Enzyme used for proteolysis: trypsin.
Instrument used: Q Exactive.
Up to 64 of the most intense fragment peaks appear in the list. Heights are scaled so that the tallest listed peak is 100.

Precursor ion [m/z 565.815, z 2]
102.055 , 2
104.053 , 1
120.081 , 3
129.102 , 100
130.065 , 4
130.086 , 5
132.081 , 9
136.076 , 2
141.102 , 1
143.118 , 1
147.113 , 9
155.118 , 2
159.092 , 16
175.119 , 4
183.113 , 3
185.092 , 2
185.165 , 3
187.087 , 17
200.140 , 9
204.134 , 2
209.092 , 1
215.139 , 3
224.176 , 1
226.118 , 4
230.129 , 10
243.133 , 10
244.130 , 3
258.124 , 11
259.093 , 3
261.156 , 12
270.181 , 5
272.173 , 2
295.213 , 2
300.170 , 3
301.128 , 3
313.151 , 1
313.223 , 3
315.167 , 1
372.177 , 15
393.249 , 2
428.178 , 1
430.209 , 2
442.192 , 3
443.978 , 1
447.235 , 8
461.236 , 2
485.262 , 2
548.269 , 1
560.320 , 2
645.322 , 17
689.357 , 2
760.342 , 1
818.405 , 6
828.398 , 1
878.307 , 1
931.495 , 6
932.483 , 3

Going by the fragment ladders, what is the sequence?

From precursor m/z 565.815 and charge 2+, the neutral mass comes to 1129.615 Da.

y-ion ladder, read starting at the C-terminus, from H2O plus a proton (19.018):
y1 147.113: +128.095 = K
y2 261.156: +114.043 = N
y3 447.235: +186.079 = W
y4 560.320: +113.085 = L/I
y5 689.357: +129.037 = E
y6 818.405: +129.048 = E
y7 931.495: +113.090 = L/I
Difference between MH+ and the last y ion: 199.13 = a gap (could be A + K, in either order)

The b series goes from the N-terminus, and its starting value is a proton (1.007):
b2 200.140: +199.133 = a gap (could be A + K, in either order)
b3 313.223: +113.083 = L/I

These singly charged ions give only part of the sequence: <199.133>LEELWNK. Leu and Ile weigh the same, so both are written L.

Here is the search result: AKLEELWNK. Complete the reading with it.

199.133: AK, 199.132 by calculation
Total: 1129.613 Da calculated, 1129.615 Da from the precursor.

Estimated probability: 99%
Interpreted peaks: imm(E) = 102.06, y1-H2O = 129.10, y1-NH3 = 130.09, y1 = 147.11, imm(W) = 159.09, b2-NH3 = 183.11, b2 = 200.14, y2-NH3 = 244.13, y2 = 261.16, b3-H2O = 295.21, b3 = 313.22, int. LEE = 372.18, y3-NH3 = 430.21, y3 = 447.24, int. LEEL = 485.26, y4 = 560.32, y5 = 689.36, y6 = 818.41, y7 = 931.50